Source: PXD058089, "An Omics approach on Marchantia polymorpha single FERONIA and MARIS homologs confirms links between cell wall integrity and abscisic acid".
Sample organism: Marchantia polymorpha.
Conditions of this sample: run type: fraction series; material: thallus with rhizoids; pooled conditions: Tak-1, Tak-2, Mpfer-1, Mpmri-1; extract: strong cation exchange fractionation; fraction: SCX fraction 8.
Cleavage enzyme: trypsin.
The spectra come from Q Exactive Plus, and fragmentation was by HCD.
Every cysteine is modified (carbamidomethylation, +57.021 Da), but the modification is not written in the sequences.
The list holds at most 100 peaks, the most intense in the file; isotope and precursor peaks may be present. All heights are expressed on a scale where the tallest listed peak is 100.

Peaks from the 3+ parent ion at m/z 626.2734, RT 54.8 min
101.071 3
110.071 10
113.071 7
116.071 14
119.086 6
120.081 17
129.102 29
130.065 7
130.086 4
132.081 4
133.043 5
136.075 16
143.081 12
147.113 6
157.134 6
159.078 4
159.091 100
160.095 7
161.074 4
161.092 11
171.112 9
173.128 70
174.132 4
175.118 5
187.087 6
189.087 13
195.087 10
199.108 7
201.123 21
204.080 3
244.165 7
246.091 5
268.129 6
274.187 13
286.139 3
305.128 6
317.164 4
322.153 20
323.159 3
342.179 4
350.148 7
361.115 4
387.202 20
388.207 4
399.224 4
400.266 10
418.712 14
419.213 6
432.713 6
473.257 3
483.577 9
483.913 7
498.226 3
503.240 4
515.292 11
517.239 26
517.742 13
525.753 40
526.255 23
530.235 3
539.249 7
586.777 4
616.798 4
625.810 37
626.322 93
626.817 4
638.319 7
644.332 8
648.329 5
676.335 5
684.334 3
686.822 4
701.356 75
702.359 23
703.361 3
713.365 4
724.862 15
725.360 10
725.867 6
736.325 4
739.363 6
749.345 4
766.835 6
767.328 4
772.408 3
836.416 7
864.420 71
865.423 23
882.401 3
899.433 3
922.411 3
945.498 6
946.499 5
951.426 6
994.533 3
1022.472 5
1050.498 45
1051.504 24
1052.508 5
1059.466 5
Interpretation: GMGVCAELCADNHSVTR (highly likely, 90%)
Mods: only the fixed ones
Elemental formula: C73H121N25O27S3
Calculated mass: 1875.8026 Da
Error: -2.2 ppm
Matched intensity: 5%
Bond coverage: 8 of 16
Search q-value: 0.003
Precursor neutral mass: 1875.798 Da
Stretches of unproven order: G1-G3, A6-E7, A10-D11, N12-T16
Ions assigned: 110.07 is immonium H | 766.84 is y_13²⁺ | 1059.47 is y_9 | 133.04 is immonium C(cam) | 246.09 is b_3 | 175.12 is y_1 | 713.37 is y_6 | 161.07 is a_2 | 686.82 is y_12²⁺ | 586.78 is y_10²⁺ | 882.40 is y_8-NH3 | 530.24 is y_9²⁺ | 899.43 is y_8